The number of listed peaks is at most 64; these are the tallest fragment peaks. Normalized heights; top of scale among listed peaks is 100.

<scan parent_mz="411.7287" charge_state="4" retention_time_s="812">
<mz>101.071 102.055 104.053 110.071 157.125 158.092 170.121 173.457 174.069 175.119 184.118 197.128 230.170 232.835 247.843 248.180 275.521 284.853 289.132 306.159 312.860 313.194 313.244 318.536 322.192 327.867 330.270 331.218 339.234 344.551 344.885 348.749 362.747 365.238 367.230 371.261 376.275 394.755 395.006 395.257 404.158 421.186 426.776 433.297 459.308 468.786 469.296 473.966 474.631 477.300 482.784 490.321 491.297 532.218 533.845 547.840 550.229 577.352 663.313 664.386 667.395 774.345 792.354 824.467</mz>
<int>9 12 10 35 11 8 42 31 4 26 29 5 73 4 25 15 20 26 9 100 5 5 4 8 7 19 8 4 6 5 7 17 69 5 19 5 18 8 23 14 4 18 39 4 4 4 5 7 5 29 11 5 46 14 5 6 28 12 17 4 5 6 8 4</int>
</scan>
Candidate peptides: {"(+229.16)-HK(+229.16)QELEDMR": "99%"}
Molecular formula: C64[13C]8H120N18[15N]2O21S; Calculated mass: 1642.8867 Da; Error: -0.6 ppm; Cleavages seen: 8 of 8; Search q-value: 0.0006; Observed mass: 1642.886 Da
Peaks accounted for: 101.071 immonium Q; 102.055 immonium E; 104.053 immonium M; 110.071 immonium H; 158.092 y1-NH3; 175.119 y1; 184.118 b1^2; 230.170 intact tag; 284.853 b3^3; 289.132 y2-NH3; 306.159 y2; 327.867 b4^3; 339.234 a1; 362.747 b2^2; 367.230 b1; 404.158 y3-NH3; 421.186 y3; 426.776 b3^2; 482.784 b4-NH3^2; 491.297 b4^2; 532.218 y4-H2O; 547.840 b5^2; 550.229 y4; 663.313 y5; 774.345 y6-H2O; 792.354 y6

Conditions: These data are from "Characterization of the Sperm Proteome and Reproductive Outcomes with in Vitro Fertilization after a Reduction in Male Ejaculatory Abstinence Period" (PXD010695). This one is from Homo sapiens. The sample: material: sperm from semen; clinical group: normal. The peptides come from proteins digested with trypsin. Precursors were fragmented using HCD; instrument: Orbitrap Fusion.